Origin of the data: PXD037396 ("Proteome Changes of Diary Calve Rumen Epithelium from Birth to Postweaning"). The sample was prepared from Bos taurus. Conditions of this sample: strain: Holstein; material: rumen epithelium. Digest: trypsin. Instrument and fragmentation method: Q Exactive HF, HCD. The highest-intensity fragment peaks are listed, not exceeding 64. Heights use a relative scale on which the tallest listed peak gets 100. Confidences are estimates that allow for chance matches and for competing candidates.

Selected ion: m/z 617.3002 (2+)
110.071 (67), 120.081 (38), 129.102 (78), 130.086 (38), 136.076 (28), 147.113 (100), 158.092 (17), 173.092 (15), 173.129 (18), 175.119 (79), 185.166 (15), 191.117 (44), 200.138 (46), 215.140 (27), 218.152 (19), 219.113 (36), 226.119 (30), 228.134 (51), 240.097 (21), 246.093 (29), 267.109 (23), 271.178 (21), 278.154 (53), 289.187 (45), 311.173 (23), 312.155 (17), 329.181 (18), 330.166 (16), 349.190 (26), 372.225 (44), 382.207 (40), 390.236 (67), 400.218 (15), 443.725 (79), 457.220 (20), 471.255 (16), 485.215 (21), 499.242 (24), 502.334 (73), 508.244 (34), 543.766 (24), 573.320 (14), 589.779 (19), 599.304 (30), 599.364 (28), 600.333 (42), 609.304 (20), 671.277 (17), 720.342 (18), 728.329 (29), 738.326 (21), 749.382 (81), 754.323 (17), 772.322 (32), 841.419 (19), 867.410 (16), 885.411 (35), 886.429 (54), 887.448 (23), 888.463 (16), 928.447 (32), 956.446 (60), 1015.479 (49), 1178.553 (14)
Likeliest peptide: FAEHGETLAMK (0.99)
Formula: C54H84N14O17S
Error: -0.1 ppm
Matched intensity: 49%
Bond coverage: 9 of 10
Precursor neutral mass: 1232.586 Da
Order not fixed by the main ion series: G5-E6
Identified fragments: 110.071 (immonium H), 120.081 (immonium F), 129.102 (y1-H2O), 130.086 (y1-NH3), 147.113 (y1), 191.117 (a2), 215.140 (internal-TL), 219.113 (b2), 267.109 (internal-EH), 278.154 (y2), 349.190 (y3), 443.725 (y8++), 457.220 (a4), 485.215 (b4), 499.242 (y9-H2O++), 508.244 (y9++), 543.766 (y10++), 671.277 (b6), 749.382 (y7), 754.323 (b7-H2O), 772.322 (b7), 867.410 (b8-H2O), 885.411 (b8), 928.447 (a9), 956.446 (b9), 1015.479 (y9)